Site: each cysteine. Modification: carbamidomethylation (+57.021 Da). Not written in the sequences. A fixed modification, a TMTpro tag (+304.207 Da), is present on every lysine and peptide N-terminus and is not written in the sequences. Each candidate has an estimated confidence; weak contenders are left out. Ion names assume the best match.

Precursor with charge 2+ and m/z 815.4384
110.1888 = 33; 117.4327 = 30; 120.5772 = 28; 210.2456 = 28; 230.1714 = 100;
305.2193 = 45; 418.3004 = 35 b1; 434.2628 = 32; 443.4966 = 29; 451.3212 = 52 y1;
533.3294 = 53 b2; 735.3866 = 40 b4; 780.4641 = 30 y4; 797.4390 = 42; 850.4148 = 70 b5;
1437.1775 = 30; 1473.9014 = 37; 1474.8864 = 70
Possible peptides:
1. LDSDDSNQK (prob. 99%)
Calculated monoisotopic mass: 1628.8503 Da | Error: +7.3 ppm | Intensity explained: 36% | Bond coverage: 5 of 8 | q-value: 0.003 | Protein match: Ubiquitin-associated protein 1 (Ubap1, Q8BH48) | Location: 271-279 | Residues whose order the peaks leave open: S3-D4, S6-Q8

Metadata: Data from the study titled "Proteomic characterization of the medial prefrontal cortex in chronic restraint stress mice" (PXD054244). The sample was sourced from Mus musculus. The proteins underwent trypsin digestion. The peptides were measured on Orbitrap Fusion Lumos.